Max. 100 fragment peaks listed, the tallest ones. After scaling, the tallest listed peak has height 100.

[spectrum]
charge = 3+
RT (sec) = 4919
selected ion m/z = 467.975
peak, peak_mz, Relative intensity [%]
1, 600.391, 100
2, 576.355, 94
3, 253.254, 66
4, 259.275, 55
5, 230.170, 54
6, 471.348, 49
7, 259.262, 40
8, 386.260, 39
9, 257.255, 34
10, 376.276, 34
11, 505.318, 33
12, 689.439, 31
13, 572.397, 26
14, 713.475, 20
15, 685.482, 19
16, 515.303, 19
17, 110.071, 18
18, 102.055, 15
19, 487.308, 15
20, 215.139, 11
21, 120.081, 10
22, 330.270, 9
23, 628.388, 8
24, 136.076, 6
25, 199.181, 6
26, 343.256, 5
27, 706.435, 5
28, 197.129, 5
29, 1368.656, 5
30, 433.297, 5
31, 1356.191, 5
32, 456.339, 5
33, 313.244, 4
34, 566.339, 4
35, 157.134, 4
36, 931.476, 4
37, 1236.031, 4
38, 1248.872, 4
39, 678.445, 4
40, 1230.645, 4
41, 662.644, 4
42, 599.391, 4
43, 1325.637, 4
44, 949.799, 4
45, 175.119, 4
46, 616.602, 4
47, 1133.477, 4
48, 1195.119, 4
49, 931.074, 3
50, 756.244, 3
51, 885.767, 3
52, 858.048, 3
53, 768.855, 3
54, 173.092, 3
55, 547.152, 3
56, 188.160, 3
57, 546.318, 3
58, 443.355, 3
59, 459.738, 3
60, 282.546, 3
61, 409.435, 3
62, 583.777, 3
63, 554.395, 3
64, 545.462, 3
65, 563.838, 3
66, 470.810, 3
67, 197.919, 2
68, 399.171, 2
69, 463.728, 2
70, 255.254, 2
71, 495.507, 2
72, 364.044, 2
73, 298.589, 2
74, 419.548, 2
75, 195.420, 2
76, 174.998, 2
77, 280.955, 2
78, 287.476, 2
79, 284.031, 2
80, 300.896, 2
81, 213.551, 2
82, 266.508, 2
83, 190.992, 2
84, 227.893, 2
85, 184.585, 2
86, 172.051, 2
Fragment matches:
ion	m/z
y_1 +K[TMT6plex]	376.28
y_2 +E	505.32
y_3 +A	576.36
y_4 +I	689.44
b_2 +LK[TMT6plex]	471.35
b_3 +E	600.39
b_4 +L	713.48
y_2-H2O	487.31
a_2	443.36
a_3	572.40
a_4	685.48
imm. E	102.06
intact tag	230.17
Leading candidate: LK[TMT6plex]ELIAEK[TMT6plex] (99%)
Modifications: a TMT 6/10/11-plex tag on K2 and a TMT 6/10/11-plex tag on K8 | Calculated mass: 1400.9008 Da | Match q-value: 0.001 | Neutral mass: 1400.903 Da

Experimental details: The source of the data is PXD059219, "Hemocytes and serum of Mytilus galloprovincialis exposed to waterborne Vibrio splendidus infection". Origin (species): Mytilus galloprovincialis. The sample: run type: fraction series; material: hemocytes; tmt mix: 5 control and 5 Vibrio splendidus infected pools; fraction: high pH fraction 5. The protein sample was treated with trypsin for digestion. MS instrument: LTQ Orbitrap Elite.